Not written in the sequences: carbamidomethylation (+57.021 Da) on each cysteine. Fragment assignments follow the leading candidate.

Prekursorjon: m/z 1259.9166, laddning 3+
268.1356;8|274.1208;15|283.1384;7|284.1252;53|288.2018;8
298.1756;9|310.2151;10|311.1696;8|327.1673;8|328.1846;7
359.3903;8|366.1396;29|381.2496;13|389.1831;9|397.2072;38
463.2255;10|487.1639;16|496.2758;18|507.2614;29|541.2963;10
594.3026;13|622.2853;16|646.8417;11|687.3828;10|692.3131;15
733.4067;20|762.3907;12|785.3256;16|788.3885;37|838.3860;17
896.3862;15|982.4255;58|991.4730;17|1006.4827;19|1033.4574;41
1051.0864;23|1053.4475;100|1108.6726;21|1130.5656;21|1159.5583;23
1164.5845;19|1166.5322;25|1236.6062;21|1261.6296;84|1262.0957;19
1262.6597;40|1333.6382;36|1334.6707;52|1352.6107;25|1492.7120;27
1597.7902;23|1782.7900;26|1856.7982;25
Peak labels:
507.2614: y4
622.2853: y5 +D
982.4255: y9
1053.4475: y10 +A
1166.5322: y11 +I
284.1252: b3 +DAP
397.2072: b4 +L
496.2758: b5 +V
1006.4827: b11
328.1846: internal-VLD
381.2496: internal-APLV
Candidate: DAPLVAGHTGSVLDIQWCPHNDDLIASGSEDCTVK, high
Chemical formula: C160H249N45O57S2; Cleavages seen: 9 of 34; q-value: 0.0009; Measured neutral mass: 3776.728 Da; Order taken from the database: D1-P3, A6-S11, V12-L24, S27-E30, C32-K35

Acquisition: Species of origin: Schistosoma mansoni. Experimental condition: material: male posterior third (back end); time: adult, 45 days after mouse infection; sex: male. The digest was prepared with trypsin.